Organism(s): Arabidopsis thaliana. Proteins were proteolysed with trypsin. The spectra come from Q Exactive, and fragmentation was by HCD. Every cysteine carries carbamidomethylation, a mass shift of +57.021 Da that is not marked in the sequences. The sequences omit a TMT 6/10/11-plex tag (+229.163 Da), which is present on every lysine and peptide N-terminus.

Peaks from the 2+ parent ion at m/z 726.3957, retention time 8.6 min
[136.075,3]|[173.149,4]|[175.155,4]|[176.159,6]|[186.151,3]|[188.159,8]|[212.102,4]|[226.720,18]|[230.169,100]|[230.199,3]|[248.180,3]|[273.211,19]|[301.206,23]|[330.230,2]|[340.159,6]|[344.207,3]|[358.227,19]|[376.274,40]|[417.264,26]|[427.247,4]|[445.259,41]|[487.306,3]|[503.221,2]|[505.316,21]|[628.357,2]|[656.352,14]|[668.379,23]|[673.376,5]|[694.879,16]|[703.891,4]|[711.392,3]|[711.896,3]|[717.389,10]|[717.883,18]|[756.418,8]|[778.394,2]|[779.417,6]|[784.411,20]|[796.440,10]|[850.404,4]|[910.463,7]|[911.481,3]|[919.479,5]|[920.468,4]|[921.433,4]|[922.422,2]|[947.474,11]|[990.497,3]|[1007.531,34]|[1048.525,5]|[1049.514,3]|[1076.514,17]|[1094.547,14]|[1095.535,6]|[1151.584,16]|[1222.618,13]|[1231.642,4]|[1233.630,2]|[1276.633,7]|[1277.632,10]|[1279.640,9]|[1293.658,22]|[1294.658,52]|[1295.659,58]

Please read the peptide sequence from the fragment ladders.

The neutral mass calculated from the precursor m/z 726.3957 and charge 2+ is 1450.777 Da.

Reading from the C-terminal end, the y series starts at water plus a proton (19.018):
y1 376.274: +357.256 = K(+229.16)
y2 505.316: +129.042 = E
y3 668.379: +163.063 = Y
y4 796.440: +128.061 = Q
y6 1007.531: +211.091 = a gap consistent with N + P
y8 1151.584: +144.053 = a gap consistent with G + S
Step from the final y ion to the whole peptide (MH+): 300.20 = A with the terminal +229.16

b ions, from the N-terminus, starting at a proton (1.007):
b1 301.206: +300.199 = A with the terminal +229.16
b2 358.227: +57.021 = G
b3 445.259: +87.032 = S
b5 656.352: +211.093 = a gap consistent with N + P
b6 784.411: +128.059 = Q
b7 947.474: +163.063 = Y
b8 1076.514: +129.040 = E
Step from the last b ion to MH+ less water: 357.26 = K(+229.16)

Sequence with mass gaps: AGS(211.093 Da)QYEK.

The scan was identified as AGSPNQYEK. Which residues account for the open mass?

Gap 211.093 -> PN (211.096)
Calculated mass 1450.782 Da; observed 1450.777 Da.

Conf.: confident, 99%
Ions assigned:
* 376.274 = y1
* 505.316 = y2
* 668.379 = y3
* 796.440 = y4
* 1007.531 = y6
* 1151.584 = y8
* 301.206 = b1
* 358.227 = b2
* 445.259 = b3
* 656.352 = b5
* 784.411 = b6
* 947.474 = b7
* 1076.514 = b8
* 487.306 = y2-H2O
* 779.417 = y4-NH3
* 990.497 = y6-NH3
* 427.247 = b3-H2O
* 273.211 = a1
* 330.230 = a2
* 417.264 = a3
* 628.357 = a5
* 756.418 = a6
* 919.479 = a7
* 1048.525 = a8
* 717.389 = precursor-H2O^2
* 717.883 = precursor-NH3^2
* 212.102 = int. PN
* 340.159 = int. PNQ
* 503.221 = int. PNQY
* 136.075 = imm(Y)
* 230.169 = cleaved tag
* 920.468 = a7 iso1
* 1049.514 = a8 iso1